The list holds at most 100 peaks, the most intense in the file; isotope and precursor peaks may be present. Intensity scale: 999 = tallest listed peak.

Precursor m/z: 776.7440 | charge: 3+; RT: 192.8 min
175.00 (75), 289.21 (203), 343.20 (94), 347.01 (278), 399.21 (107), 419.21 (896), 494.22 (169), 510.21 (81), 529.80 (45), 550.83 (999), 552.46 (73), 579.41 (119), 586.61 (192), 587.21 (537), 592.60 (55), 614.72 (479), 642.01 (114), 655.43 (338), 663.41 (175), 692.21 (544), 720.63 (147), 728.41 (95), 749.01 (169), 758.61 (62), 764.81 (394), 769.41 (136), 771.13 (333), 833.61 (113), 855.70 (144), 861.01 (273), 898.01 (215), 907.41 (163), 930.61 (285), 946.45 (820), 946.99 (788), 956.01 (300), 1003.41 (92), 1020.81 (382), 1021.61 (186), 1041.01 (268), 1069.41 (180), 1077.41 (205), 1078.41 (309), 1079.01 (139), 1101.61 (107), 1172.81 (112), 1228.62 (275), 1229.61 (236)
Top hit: ELGGFGVNVNAVAPGLIETAMLR - probable, 90%
Monoisotopic mass: 2327.2308 Da; Error: -8.8 ppm; Matched intensity: 49%; Backbone bonds with an ion: 10 of 22; From protein: Short-chain dehydrogenase/reductase SDR (dsmv_3736, S7U7A0); Measured neutral mass: 2327.210 Da
Peaks accounted for:
* 175.00 = y1
* 419.21 = y3
* 833.61 = y7
* 946.45 = y8
* 1003.41 = y9
* 550.83 = y10^2
* 586.61 = y11^2
* 728.41 = y14^2
* 529.80 = b11^2
* 579.41 = b12^2
* 1228.62 = b13
* 614.72 = b13^2
* 663.41 = b14^2
* 692.21 = b15^2
* 1020.81 = b21^2
* 1077.41 = b22^2
* 771.13 = precursor-H2O^3
* 1229.61 = b13 M+1

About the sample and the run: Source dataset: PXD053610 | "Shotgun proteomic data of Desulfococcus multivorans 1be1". Origin (species): Desulfococcus multivorans DSM 2059. Sample conditions: strain: 1be1 (DSM 2059); material: cells; extract: whole-cell lysate, tryptic digest (soluble proteins, shotgun). Proteolysis was carried out with trypsin. MS instrument: Bruker Daltonics amaZon series. The fragment scans are low resolution (about ±0.5 m/z).